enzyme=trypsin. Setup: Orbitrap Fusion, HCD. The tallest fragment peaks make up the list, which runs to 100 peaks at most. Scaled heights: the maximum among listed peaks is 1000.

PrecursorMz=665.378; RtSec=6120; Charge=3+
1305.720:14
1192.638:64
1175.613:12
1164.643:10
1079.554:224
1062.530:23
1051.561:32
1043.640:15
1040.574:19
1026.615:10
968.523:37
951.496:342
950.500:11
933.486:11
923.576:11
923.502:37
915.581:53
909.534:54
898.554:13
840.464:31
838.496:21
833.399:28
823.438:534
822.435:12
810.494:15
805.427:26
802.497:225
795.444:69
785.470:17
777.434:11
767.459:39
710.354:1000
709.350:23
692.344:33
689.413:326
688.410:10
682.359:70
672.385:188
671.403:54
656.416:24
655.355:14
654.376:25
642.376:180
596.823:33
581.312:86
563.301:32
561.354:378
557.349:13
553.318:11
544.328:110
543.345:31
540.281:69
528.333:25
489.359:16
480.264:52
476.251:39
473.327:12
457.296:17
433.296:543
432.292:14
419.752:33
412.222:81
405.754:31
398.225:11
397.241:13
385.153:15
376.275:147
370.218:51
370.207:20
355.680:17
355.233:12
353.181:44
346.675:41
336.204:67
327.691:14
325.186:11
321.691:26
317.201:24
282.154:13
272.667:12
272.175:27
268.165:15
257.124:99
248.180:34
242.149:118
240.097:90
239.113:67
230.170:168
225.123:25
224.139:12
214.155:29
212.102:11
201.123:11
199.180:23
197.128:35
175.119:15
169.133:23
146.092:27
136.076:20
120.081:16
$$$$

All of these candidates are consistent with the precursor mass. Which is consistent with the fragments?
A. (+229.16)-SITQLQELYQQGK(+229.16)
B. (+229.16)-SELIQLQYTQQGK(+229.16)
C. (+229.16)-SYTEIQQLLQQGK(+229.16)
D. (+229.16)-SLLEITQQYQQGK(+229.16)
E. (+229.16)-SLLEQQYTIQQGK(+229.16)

Answer: C
b and y ions matched to peaks: 6 for A, 6 for B, 16 for C, 6 for D and 8 for E.

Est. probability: 99%
Fragment annotation: 376.28 -> y1; 433.30 -> y2; 561.35 -> y3; 689.41 -> y4; 802.50 -> y5; 915.58 -> y6; 1043.64 -> y7; 317.20 -> b1; 480.26 -> b2; 581.31 -> b3; 710.35 -> b4; 823.44 -> b5; 951.50 -> b6; 1079.55 -> b7; 1192.64 -> b8; 1305.72 -> b9; 543.35 -> y3-H2O; 544.33 -> y3-NH3; 272.67 -> y3-NH3++; 671.40 -> y4-H2O; 672.39 -> y4-NH3; 785.47 -> y5-NH3; 898.55 -> y6-NH3; 1026.62 -> y7-NH3; 563.30 -> b3-H2O; 692.34 -> b4-H2O; 805.43 -> b5-H2O; 933.49 -> b6-H2O; 1062.53 -> b7-NH3; 1175.61 -> b8-NH3; 553.32 -> a3; 682.36 -> a4; 795.44 -> a5; 923.50 -> a6; 1051.56 -> a7; 1164.64 -> a8; 214.16 -> IQ-CO internal; 242.15 -> IQ internal; 257.12 -> QQ internal; 355.23 -> QLL internal; 370.21 -> IQQ internal; 136.08 -> immonium Y; 230.17 -> whole tag